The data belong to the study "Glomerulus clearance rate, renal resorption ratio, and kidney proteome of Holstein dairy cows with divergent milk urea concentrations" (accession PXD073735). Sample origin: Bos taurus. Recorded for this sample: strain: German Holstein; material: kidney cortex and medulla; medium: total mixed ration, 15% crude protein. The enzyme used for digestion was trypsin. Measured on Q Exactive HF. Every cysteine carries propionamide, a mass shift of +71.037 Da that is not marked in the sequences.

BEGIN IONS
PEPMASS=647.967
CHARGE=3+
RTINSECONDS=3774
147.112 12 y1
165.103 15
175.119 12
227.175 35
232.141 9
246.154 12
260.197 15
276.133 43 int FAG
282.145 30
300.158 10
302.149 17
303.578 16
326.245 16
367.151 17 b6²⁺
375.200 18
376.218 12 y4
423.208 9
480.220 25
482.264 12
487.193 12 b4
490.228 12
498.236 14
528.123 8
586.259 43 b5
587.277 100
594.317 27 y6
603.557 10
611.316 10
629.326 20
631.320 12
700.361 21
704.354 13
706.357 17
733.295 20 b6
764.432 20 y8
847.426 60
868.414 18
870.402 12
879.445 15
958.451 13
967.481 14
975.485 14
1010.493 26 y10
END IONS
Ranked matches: {"HADYVM(+15.99)AQMDGLFAGATK": 0.99}
Mods: oxidation on M6 | Calculated mass: 1940.8761 Da | Matched intensity: 27% | Cleavages seen: 8 of 17